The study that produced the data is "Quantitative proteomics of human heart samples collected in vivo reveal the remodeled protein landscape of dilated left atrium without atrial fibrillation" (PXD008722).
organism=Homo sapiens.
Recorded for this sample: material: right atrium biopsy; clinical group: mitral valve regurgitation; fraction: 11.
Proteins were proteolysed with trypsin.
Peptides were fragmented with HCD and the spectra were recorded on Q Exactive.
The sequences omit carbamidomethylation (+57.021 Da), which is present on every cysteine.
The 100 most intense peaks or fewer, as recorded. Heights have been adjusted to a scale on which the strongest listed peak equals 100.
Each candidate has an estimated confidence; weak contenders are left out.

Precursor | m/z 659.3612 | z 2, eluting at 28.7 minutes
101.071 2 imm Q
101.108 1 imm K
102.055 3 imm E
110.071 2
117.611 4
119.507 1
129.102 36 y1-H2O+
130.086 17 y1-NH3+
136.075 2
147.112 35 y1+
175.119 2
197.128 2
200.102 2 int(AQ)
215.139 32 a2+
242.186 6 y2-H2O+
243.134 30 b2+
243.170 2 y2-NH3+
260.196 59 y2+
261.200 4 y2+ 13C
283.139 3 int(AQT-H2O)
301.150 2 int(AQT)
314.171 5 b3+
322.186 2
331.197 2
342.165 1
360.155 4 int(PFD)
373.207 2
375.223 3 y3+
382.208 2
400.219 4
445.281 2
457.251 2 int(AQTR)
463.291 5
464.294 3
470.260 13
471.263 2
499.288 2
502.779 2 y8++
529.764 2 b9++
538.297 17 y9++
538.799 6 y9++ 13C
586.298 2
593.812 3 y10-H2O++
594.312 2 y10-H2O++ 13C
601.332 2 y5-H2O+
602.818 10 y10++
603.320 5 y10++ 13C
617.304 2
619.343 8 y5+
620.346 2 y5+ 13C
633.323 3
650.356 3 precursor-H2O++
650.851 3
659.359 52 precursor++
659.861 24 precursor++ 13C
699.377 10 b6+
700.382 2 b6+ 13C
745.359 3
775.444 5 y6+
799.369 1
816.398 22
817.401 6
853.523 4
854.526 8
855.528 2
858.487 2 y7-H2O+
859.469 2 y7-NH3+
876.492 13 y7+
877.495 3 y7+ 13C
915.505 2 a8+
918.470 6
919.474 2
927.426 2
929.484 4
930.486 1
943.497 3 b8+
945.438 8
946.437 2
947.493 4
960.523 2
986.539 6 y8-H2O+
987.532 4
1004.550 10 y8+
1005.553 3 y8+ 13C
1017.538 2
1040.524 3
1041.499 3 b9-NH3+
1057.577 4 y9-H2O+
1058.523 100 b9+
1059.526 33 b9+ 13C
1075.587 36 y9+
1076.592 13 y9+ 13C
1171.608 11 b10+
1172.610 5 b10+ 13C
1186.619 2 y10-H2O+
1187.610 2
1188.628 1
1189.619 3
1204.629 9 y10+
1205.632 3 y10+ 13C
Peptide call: LEAQTRPFDLK (near certain, 99%)
Molecular formula: C59H96N16O18
Calculated mass: 1316.7089 Da
Error: -0.8 ppm
Explained intensity: 81%
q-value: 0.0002
Protein match: Myosin-7 (MYH7, P12883)
Protein's organism: Homo sapiens
Measured neutral mass: 1316.708 Da
Order not shown by the fragments: P7-F8